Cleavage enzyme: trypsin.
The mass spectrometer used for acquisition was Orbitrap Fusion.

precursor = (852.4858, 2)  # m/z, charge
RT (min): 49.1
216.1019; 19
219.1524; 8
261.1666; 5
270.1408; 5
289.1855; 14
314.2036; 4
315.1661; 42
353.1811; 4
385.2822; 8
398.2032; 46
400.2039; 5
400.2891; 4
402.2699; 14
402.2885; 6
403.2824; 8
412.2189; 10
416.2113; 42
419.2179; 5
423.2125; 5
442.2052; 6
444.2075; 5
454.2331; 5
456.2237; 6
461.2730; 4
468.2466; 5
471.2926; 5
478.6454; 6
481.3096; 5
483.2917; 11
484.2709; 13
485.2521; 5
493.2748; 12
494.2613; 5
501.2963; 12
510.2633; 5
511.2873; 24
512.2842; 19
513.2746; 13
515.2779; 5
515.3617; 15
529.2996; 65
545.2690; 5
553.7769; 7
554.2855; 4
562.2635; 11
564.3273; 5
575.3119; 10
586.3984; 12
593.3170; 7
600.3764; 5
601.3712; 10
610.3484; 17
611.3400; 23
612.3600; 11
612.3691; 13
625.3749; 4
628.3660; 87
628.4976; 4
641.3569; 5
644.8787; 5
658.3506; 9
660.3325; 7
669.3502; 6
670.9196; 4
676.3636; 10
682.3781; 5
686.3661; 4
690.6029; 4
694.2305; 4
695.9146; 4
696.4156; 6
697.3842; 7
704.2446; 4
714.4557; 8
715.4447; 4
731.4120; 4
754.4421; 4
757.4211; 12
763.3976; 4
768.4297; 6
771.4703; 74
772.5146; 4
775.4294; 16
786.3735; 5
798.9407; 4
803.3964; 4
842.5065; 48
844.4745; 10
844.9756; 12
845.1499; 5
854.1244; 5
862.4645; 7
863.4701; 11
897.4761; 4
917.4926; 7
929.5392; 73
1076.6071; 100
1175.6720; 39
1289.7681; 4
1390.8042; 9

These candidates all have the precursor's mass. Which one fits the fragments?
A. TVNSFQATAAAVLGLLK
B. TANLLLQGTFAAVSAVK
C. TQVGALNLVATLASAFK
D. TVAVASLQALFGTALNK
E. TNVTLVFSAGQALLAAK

Option E.

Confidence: 0.99
Explained peaks:
b2: 216.1019
y3: 289.1855
b3: 315.1661
b4-H2O: 398.2032
y4: 402.2699
b4: 416.2113
int. TLVF: 461.2730
b5-H2O: 511.2873
y5: 515.3617
b5: 529.2996
y6: 586.3984
b6-H2O: 610.3484
b6-NH3: 611.3400
b6: 628.3660
y13++: 644.8787
y7: 714.4557
y8-NH3: 754.4421
b7-H2O: 757.4211
y8: 771.4703
b7: 775.4294
y9: 842.5065
b8: 862.4645
y10: 929.5392
y11: 1076.6071
y12: 1175.6720